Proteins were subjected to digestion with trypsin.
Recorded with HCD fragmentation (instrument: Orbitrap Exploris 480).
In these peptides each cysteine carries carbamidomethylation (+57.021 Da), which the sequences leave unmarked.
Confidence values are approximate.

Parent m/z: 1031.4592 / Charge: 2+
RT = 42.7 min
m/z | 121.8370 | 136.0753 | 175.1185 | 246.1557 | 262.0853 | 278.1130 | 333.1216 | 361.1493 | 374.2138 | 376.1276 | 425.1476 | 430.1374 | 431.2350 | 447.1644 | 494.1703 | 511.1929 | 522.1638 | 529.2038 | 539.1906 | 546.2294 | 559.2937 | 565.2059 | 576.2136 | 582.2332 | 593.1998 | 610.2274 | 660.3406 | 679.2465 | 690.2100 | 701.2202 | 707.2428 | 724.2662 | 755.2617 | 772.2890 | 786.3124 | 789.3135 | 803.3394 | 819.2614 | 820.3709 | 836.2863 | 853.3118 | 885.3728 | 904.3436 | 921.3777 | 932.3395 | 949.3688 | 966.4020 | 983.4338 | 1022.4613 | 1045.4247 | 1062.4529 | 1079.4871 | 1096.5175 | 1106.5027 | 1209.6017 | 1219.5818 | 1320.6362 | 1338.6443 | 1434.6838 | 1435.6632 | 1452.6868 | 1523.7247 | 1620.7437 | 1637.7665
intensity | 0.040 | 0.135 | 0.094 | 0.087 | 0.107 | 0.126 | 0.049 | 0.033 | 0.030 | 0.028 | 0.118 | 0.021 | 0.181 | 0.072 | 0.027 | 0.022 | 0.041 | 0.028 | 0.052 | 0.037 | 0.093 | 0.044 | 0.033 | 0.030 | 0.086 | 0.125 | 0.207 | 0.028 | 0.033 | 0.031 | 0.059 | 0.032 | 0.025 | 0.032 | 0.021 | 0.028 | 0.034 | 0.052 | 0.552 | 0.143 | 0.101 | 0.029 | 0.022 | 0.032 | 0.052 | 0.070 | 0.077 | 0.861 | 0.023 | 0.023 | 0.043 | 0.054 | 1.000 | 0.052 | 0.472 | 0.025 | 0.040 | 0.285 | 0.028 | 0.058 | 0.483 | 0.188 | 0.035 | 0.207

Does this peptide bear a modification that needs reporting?
Yes, report oxidation on M3.

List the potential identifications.
YNM(ox)NANEILYCTQGQAR
P(correct): 0.99

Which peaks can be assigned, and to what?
{"136.0753": "Y immonium", "175.1185": "y1", "246.1557": "y2", "262.0853": "internal NM(ox)", "278.1130": "b2", "333.1216": "internal M(ox)NA", "361.1493": "b3-CH4SO", "374.2138": "y3", "376.1276": "internal NM(ox)N", "425.1476": "b3", "431.2350": "y4", "447.1644": "internal NM(ox)NA", "511.1929": "a4", "522.1638": "b4-NH3", "539.1906": "b4", "546.2294": "b5-CH4SO", "559.2937": "y5", "582.2332": "a5", "593.1998": "b5-NH3", "610.2274": "b5", "660.3406": "y6", "707.2428": "b6-NH3", "724.2662": "b6", "789.3135": "b7-CH4SO", "803.3394": "y7-NH3", "820.3709": "y7", "836.2863": "b7-NH3", "853.3118": "b7", "949.3688": "b8-NH3", "966.4020": "b8", "983.4338": "y8", "1022.4613": "p-H2O++", "1062.4529": "b9-NH3", "1079.4871": "b9", "1096.5175": "y9", "1209.6017": "y10", "1320.6362": "y11-H2O", "1338.6443": "y11", "1434.6838": "y12-H2O", "1435.6632": "y12-NH3", "1452.6868": "y12", "1523.7247": "y13", "1620.7437": "y14-NH3", "1637.7665": "y14"}